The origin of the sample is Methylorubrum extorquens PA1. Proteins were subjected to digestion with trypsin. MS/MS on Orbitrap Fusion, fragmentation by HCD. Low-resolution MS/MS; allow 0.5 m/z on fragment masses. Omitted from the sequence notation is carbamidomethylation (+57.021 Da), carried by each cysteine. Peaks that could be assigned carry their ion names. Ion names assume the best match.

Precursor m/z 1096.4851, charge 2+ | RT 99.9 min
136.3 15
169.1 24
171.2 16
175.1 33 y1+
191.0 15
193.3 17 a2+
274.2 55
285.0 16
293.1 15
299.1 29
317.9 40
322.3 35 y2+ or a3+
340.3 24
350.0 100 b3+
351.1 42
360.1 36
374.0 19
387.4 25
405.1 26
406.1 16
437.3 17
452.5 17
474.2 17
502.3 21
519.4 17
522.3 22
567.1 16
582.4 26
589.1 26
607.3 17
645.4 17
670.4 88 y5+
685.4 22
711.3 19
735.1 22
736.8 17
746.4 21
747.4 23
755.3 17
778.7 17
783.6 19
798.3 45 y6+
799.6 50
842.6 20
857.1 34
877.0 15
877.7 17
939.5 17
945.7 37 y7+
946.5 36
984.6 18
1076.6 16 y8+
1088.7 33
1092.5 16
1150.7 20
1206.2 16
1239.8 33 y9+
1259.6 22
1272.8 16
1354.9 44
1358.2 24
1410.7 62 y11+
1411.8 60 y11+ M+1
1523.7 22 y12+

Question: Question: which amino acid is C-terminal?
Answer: Arginine (R)

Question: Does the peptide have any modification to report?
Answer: None to report.

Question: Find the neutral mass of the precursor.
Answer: 2190.956 Da = 2 × (m/z − 1.00728).

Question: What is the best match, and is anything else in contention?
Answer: YGEMSTLGNYMFQSFNFR
Assignment confidence: high, 99%

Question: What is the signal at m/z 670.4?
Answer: Peak at m/z 670.4, assigned y5+: the last 5 residues (SFNFR), charge 1+.

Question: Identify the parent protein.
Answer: Manganese catalase (cat, A0A1S1P8D3), residues 34 to 51.

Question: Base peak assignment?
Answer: You are looking at b3+ at m/z 350.0, which corresponds to the first 3 residues (YGE), charge 1+.